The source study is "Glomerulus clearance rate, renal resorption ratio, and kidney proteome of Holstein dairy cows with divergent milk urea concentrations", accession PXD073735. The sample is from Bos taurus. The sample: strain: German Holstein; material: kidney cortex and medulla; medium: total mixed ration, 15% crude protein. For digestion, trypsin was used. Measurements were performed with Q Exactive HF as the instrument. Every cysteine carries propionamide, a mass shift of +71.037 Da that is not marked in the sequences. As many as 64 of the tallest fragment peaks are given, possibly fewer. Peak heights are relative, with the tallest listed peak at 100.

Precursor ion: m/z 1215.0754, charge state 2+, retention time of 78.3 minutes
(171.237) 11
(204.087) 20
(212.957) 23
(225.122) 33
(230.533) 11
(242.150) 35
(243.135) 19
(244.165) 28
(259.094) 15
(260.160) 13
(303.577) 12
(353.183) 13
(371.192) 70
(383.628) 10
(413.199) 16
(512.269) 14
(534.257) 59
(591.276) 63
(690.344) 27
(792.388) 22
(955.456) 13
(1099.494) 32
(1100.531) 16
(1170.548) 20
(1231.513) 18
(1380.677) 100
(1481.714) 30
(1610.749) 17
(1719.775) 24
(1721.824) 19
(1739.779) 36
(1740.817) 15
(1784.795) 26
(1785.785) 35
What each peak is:
  1380.68 y14
  371.19 b3
  591.28 b5
  534.26 b4
  1739.78 y17
  242.15 int(LQ)
  225.12 b2-H2O
  1099.49 y11
  1481.71 y15
  244.17 y2
  690.34 b6
  792.39 y8
  1170.55 y12
  1721.82 y17-H2O
  243.14 b2
  1610.75 y16
  353.18 b3-H2O
  955.46 y9
Proposed sequence: (+42.01)-SLQYGVEETPLAGSYGAADSFPK - confident
PTMs: acetylation on the N-terminus; Formula: C109H161N25O38; Calculated monoisotopic mass: 2428.1434 Da; Precursor error: -3.0 ppm; Matched intensity: 69%; Protein: Ras-related GTP-binding protein (RRAGC, Q0VD29); Location: 2-24; Organism: Bos taurus; Order taken from the database: S1-L2, P10-L11, G13-S14, G16-F21, P22-K23